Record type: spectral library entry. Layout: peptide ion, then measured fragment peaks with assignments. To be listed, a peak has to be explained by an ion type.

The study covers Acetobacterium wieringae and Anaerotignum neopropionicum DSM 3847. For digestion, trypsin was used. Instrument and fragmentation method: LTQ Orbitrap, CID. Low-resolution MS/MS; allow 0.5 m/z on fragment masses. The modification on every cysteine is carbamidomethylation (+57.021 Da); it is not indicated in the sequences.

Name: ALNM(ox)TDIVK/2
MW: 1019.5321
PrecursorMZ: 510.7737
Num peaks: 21
147.1 2 y1
185.1 9 b2
246.2 5 y2
299.3 3 b3
359.3 3 y3
409.8 12 y7-H2O²⁺
418.8 100 y7²⁺
446.2 5 b4
474.3 6 y4
475.3 14 y8²⁺
501.8 34 parent-H2O²⁺
575.4 17 y5
662.3 4 b6
722.4 16 y6
775.3 9 b7
818.3 3 y7-H2O
819.5 4 y7-NH3
836.4 93 y7
837.5 3 y7 isotope
856.4 4 b8-H2O
857.3 6 b8-NH3
Conf.: 0.99

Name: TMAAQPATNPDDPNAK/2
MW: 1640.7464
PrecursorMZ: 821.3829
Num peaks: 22
286.1 2 b3-H2O
304.1 5 b3
375.0 5 b4
429.4 7 y4
485.1 9 b5-H2O
503.2 7 b5
570.5 3 y11²⁺
634.5 3 y12²⁺
705.5 4 y14²⁺
754.2 5 b8-H2O
756.2 19 y7
772.2 4 b8
812.1 12 parent-H2O²⁺
868.5 4 b9-H2O
870.4 12 y8
886.3 9 b9
971.5 3 y9
1139.5 100 y11
1140.5 1 y11 isotope
1213.5 7 b12
1250.5 5 y12-NH3
1338.7 2 y13
Conf.: 0.99

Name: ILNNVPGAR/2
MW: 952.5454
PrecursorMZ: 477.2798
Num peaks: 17
199.2 8 a2
227.1 9 b2
303.3 2 y3
341.0 2 b3
364.2 2 y7²⁺
400.5 100 y4
420.9 6 y8²⁺
438.1 6 b4-NH3
455.1 4 b4
468.2 12 parent-H2O²⁺
499.5 14 y5
526.3 4 a5
554.2 38 b5
613.4 13 y6
710.4 4 y7-NH3
727.5 76 y7
840.4 3 y8
Conf.: 0.99

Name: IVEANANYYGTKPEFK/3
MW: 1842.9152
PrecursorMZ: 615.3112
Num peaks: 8
213.0 3 b2
659.3 3 y11²⁺
716.3 6 y12²⁺
751.9 12 y13²⁺
816.4 100 y14²⁺
865.9 7 y15²⁺
969.2 4 y8
970.3 2 y8 isotope
Conf.: 0.99